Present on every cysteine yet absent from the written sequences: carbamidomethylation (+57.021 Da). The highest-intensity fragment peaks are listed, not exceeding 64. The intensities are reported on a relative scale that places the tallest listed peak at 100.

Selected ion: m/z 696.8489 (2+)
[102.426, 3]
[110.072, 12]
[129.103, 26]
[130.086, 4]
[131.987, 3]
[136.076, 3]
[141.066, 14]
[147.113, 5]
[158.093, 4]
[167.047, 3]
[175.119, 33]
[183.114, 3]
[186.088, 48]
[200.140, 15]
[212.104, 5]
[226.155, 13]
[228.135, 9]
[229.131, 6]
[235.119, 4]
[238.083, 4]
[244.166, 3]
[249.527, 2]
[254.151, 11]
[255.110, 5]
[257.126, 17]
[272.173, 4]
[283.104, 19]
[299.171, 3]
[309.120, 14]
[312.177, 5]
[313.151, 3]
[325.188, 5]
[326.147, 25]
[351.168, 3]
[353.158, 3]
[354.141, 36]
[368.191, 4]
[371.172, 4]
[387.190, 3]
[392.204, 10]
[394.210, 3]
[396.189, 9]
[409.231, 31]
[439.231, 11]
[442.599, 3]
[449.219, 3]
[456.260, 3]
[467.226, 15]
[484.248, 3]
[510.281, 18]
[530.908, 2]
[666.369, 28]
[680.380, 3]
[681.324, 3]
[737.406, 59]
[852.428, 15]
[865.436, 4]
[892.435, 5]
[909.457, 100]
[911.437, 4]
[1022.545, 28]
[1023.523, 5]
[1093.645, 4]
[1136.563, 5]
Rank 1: GGAANIGDAGVTPHR
Match probability: 0.99
Mods: none
Molecular formula: C57H93N21O20
Theoretical neutral mass: 1391.6906 Da
Precursor mass error: -5.3 ppm
Bond coverage: 11 of 14
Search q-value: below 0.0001
Protein: Uncharacterized protein (NCU07503, Q7SG39)
Position in protein: 47-61
Measured neutral mass: 1391.683 Da
Order not fixed by the main ion series: G1-A3, G10-V11
Ions assigned:
  110.072 imm H
  158.093 a3
  175.119 y1
  186.088 b3
  200.140 int(NI-CO)
  228.135 int(NI)
  229.131 a4
  235.119 int(PH)
  257.126 b4
  299.171 int(ANI)
  312.177 y2
  353.158 b5-H2O
  354.141 b5-NH3
  371.172 b5
  392.204 y3-NH3
  409.231 y3
  456.260 a6
  467.226 b6-NH3
  484.248 b6
  510.281 y4
  666.369 y6
  737.406 y7
  852.428 y8
  892.435 y9-NH3
  909.457 y9
  1022.545 y10
  1136.563 y11

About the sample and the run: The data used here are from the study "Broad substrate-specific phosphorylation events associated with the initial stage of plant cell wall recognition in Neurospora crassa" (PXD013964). The sample was taken from Neurospora crassa. Sample conditions: strain: FGSC 2489; genotype: wild type; medium: Vogel's salts, pre-grown on 2% sucrose; treatment: D-xylose; dose: 2 mM; time: 2 minute. Digestion of the proteins employed trypsin. Recorded on Q Exactive.